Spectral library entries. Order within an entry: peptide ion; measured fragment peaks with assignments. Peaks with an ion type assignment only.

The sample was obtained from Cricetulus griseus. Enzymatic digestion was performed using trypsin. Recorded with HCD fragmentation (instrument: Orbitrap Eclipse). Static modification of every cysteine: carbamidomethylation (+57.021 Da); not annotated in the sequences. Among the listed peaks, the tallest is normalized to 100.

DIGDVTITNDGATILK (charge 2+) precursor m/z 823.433
187.143 6 internal TI-CO
201.123 76 a2
215.138 6 internal TI
229.118 40 b2
260.196 14 y2
272.124 6 internal GDV
286.139 15 b3
401.166 52 b4
472.237 15 a5
474.326 10 y4
500.233 16 b5
583.272 12 b6-H2O
601.283 10 b6
602.391 16 y6
696.351 9 b7-H2O
717.414 7 y7
831.459 22 y8
932.500 94 y9
1045.582 52 y10
1146.636 100 y11
1245.713 18 y12
1417.753 22 y14
Confidence: 99%

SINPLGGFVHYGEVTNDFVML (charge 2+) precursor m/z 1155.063
173.128 100 a2
201.123 64 b2
263.142 80 y2
315.166 81 b3
325.188 34 internal INP
331.124 32 internal TND
377.145 30 internal NDF
412.218 21 b4
430.195 17 internal VTND
478.193 21 internal TNDF
686.337 17 b13^2+
786.401 18 b8
892.419 21 b17-NH3^2+
900.934 57 b17^2+
901.429 81 b17^2+ M+1
965.960 24 b18-NH3^2+
974.456 29 b18^2+
1015.474 21 b19-NH3^2+
1022.546 18 b10
1371.659 47 b13
1470.729 53 b14
1523.707 26 y13
1571.803 21 b15
1784.858 31 y16
1800.877 42 b17
1947.937 25 b18
1948.930 36 b18 M+1
2046.987 19 b19
Confidence: 99%

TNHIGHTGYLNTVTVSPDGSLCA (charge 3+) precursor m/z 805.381
213.087 8 internal PD
232.072 15 y2-H2O
250.085 100 y2
270.108 12 internal PDG
274.120 8 internal LC
353.155 8 b3
357.140 13 internal SPDG
363.168 13 y3
539.250 10 b10-NH3^2+
547.772 7 b10^2+
604.790 14 b11^2+
605.292 15 b11^2+ M+1
646.311 35 b12-H2O^2+
655.316 26 b12^2+
660.321 9 b6
695.845 15 b13-H2O^2+
696.337 14 b13-NH3^2+
704.852 15 b13^2+
719.303 19 y7
746.368 66 b14-H2O^2+
755.373 23 b14^2+
795.900 35 b15-H2O^2+
839.415 11 b16-H2O^2+
848.422 30 b16^2+
981.453 9 b9
1017.490 21 b20-H2O^2+
1017.974 13 b20-NH3^2+
1026.484 14 b20^2+
1094.533 10 b10
1208.571 8 b11
1408.698 13 b13
1509.732 7 b14
1590.810 8 b15-H2O
1608.812 20 b15
1677.830 8 b16-H2O
1695.840 16 b16
Confidence: 99%

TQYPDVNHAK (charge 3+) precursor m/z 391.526
129.102 100 y1-H2O
130.086 15 y1-NH3
136.075 37 imm(Y)
147.112 28 y1
201.122 6 y2-NH3
212.102 6 b2-H2O
213.086 10 b2-NH3
218.149 8 y2
230.114 25 b2
323.146 7 internal NHA
355.211 6 y3
381.699 6 y7-H2O^2+
422.214 9 internal VNHA
469.250 9 y4
472.234 10 y8^2+
527.753 5 y9-NH3^2+
563.254 6 internal PDVNH
568.321 12 y5
683.345 27 y6
780.394 28 y7
Confidence: 99%